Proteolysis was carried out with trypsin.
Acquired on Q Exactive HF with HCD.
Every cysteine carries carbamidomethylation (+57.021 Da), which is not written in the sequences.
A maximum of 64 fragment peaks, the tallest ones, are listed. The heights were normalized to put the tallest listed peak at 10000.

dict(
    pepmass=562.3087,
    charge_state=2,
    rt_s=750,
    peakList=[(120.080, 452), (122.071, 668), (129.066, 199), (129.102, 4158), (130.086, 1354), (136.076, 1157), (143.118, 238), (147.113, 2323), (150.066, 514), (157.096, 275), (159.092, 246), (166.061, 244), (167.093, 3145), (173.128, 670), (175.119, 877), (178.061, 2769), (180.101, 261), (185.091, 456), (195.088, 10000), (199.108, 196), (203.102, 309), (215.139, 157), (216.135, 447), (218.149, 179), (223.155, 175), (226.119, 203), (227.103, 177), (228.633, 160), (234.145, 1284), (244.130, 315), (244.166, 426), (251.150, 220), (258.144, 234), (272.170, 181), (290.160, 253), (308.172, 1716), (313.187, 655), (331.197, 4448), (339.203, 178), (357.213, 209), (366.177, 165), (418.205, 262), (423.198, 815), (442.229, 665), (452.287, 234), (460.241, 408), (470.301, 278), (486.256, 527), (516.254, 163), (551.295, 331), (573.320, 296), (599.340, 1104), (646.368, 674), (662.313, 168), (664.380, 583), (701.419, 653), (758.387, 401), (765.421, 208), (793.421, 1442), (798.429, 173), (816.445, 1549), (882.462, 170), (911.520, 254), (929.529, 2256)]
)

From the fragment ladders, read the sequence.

Charge 2+ and m/z 562.3087 put the neutral mass of the precursor at 1122.603 Da.

From the C-terminus, the y series, with water plus one proton (19.018) as its origin:
y1 147.113: +128.095 = K
y2 234.145: +87.032 = S
y3 331.197: +97.052 = P
y4 460.241: +129.044 = E
y5 573.320: +113.079 = L/I
y6 701.419: +128.099 = K
y7 816.445: +115.026 = D
y8 929.529: +113.084 = L/I
Subtracting the last y ion from MH+: 194.08 = a gap (could be G + H, in either order)

b-ion ladder, read starting at the N-terminus, from a single proton (1.007):
b2 195.088: +194.081 = a gap (could be G + H, in either order)
b3 308.172: +113.084 = L/I
b4 423.198: +115.026 = D
b5 551.295: +128.097 = K
b6 664.380: +113.085 = L/I
b7 793.421: +129.041 = E
Subtracting water and the last b ion from MH+: 312.18 = a stretch of undetermined residues

Combined: (194.081 Da)LDKLEPSK. These steps give only the mass of each gap. Read L as L or I.

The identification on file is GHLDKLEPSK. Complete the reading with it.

GH weighs 194.080, for the gap of 194.081.
Its calculated mass is 1122.603 Da, and the precursor gives 1122.603.

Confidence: very high, 99%
Fragment ions: b2 (195.088); y3 (331.197); y1-H2O (129.102); a2 (167.093); y1 (147.113); y8 (929.529); b3 (308.172); y7 (816.445); b7 (793.421); y1-NH3 (130.086); y2 (234.145); b4 (423.198); b6-H2O (646.368); y4-H2O (442.229); y3-H2O (313.187); y6 (701.419); b6 (664.380); internal-DKLE (486.256); internal-PS (185.091); y2-H2O (216.135); y4 (460.241); b5 (551.295); internal-DK (244.130); y5 (573.320); internal-PS-CO (157.096); y8-H2O (911.520); b3-H2O (290.160); internal-HL (251.150); internal-LDK (357.213); a7 (765.421); internal-EP-CO (199.108); internal-EP (227.103); internal-HL-CO (223.155); y7-H2O (798.429); internal-HLD (366.177)